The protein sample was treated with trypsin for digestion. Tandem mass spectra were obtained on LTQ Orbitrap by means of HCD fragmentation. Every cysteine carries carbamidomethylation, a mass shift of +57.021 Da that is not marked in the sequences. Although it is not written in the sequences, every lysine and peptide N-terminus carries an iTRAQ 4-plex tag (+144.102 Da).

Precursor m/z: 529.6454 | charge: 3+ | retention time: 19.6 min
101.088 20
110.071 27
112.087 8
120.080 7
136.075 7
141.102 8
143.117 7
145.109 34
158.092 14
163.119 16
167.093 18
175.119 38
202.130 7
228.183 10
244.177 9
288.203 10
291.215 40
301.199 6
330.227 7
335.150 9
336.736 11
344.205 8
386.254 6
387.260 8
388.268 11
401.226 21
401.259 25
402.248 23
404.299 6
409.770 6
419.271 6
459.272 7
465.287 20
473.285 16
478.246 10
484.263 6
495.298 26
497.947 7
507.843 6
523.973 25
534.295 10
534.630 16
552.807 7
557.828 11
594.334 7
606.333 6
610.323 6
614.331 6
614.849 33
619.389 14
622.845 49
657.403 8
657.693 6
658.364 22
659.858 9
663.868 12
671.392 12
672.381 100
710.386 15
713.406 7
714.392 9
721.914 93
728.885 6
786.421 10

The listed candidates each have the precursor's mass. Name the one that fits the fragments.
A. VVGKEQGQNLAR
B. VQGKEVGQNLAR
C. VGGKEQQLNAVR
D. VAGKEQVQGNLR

VVGKEQGQNLAR, candidate A. Totals of matched b and y ions: 14 for A, 9 for B, 5 for C and 6 for D.

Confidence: very strong
Explained peaks: 672.381 = y11^2, 622.845 = y10^2, 175.119 = y1, 145.109 = cleaved tag, 614.849 = b9^2, 401.259 = b5^2, 523.973 = prec-NH3^3, 402.248 = internal KE, 658.364 = y6, 465.287 = b6^2, 473.285 = y4, 158.092 = y1-NH3, 671.392 = b10^2, 663.868 = y11-NH3^2, 336.736 = b4^2, 557.828 = b8^2, 786.421 = y7, 244.177 = b1, 112.087 = immonium R-NH3, 459.272 = internal GKE, 594.334 = y9^2, 330.227 = internal GK, 606.333 = b9-NH3^2, 614.331 = y10-NH3^2